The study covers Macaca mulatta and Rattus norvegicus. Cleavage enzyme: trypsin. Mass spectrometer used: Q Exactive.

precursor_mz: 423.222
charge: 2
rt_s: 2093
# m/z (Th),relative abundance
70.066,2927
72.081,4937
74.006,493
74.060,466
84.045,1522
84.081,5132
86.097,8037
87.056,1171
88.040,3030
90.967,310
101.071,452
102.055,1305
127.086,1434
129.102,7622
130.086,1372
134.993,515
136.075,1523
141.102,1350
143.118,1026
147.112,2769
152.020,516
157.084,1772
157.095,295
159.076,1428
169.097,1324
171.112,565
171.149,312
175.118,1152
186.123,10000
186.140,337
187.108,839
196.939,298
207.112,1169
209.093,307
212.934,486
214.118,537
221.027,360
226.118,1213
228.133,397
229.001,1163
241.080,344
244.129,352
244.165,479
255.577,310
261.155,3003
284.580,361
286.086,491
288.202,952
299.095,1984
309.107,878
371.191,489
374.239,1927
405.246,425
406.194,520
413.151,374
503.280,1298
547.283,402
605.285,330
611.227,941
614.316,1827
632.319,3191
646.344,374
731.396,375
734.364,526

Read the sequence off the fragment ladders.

Precursor (2+) at m/z 423.222: neutral mass 844.429 Da.

y ions, from the C-terminus, starting at water plus a proton (19.018):
y1 147.112: +128.094 = K
y2 261.155: +114.043 = N
y3 374.239: +113.084 = L/I
y4 503.280: +129.041 = E
y5 632.319: +129.039 = E
y6 731.396: +99.077 = V
Subtracting the last y ion from MH+: 114.04 = N

Peptide: NVEELNK | calculated mass: 844.429 Da. These steps cannot tell L from I.

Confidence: 99%
What each peak is:
  72.081 Imm-V
  84.045 Imm-E-H2O
  84.081 Imm-K-NH3
  86.097 Imm-L/I
  87.056 a1
  102.055 Imm-E
  129.102 y1-H2O
  130.086 y1-NH3
  147.112 y1
  186.123 a2
  214.118 b2
  228.133 internal LN
  244.129 y2-NH3
  261.155 y2
  374.239 y3
  503.280 y4
  614.316 y5-H2O
  632.319 y5
  731.396 y6